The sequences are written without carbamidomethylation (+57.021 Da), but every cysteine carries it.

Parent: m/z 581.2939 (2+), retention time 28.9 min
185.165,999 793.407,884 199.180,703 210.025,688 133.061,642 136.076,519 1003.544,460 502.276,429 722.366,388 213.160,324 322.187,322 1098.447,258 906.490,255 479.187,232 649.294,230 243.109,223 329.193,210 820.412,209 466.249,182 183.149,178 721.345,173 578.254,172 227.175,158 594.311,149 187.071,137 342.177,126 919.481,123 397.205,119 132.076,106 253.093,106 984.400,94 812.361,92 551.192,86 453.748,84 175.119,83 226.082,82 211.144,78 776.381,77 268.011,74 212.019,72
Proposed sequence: NQVVHFDFR
Reliability: good, 90%
Formula: C53H76N16O14 | Calculated monoisotopic mass: 1160.5727 Da | Mass error: +0.5 ppm | Bond coverage: 5 of 8 | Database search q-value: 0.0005 | Protein match: Adenylate cyclase (cyaA, Q8XAP1) | Taxon: Escherichia coli | Neutral mass: 1160.573 Da | Residues whose order the peaks leave open: N1-Q2, H5-D7
Assignments: y1 175.119, b2-17 226.082, b2 243.109, y2 322.187, b3 342.177, y5 721.345, y6 820.412, y7 919.481

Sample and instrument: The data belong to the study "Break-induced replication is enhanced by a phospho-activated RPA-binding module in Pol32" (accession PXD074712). The study covers Escherichia coli and Saccharomyces cerevisiae. The sample: material: recombinant Trx-Pol32 RBM (aa 248-264) fusion protein expressed in E. coli; treatment: in vitro kinase reaction with TAP-tagged Cdc7. Proteins were cut into peptides with trypsin. Spectra from Orbitrap Exploris 480, fragmentation method HCD.